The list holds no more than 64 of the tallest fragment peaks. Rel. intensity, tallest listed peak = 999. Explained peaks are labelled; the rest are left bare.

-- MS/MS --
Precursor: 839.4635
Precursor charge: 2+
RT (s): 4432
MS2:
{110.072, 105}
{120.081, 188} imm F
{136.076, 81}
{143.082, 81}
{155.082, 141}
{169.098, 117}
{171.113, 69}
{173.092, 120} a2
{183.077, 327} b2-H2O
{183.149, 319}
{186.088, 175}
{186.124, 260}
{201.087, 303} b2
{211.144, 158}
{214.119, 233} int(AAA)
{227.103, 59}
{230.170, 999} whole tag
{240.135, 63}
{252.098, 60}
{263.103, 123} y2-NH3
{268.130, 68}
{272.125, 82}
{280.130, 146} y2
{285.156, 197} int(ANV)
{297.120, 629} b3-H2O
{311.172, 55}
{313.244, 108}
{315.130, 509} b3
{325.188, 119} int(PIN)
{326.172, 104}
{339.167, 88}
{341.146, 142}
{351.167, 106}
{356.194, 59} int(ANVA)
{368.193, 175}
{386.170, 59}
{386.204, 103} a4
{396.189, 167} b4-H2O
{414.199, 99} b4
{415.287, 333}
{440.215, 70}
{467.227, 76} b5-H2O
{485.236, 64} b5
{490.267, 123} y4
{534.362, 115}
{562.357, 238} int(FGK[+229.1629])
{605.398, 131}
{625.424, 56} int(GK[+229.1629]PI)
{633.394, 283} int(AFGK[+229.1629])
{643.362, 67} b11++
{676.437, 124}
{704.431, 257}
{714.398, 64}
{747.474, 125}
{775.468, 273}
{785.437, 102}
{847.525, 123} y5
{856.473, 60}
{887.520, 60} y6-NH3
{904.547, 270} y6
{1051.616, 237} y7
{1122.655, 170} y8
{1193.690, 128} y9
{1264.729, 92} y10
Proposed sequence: EANVAAAFGK[+229.1629]PINF
Estimated probability: 99%
Elemental formula: C75[13C]4H121N18[15N]O21
Share of listed intensity explained: 59%
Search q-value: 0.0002
From protein: Dihydrolipoyl dehydrogenase (Dld, Q9VVL7)
Position in protein: 491-504
Taxon: Drosophila melanogaster
Precursor neutral mass: 1676.912 Da
Residues the ladder does not order: E1-A2, N13-F14

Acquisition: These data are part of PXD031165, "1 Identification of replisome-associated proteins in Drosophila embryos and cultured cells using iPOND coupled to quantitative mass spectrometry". The sample derives from Drosophila melanogaster. Sample conditions: extract: iPOND streptavidin pull-down of EdU-labelled nascent chromatin; multiplexed conditions: EdU pulse and thymidine chase replicates. The peptides result from digestion with trypsin. How were the ions fragmented? By HCD.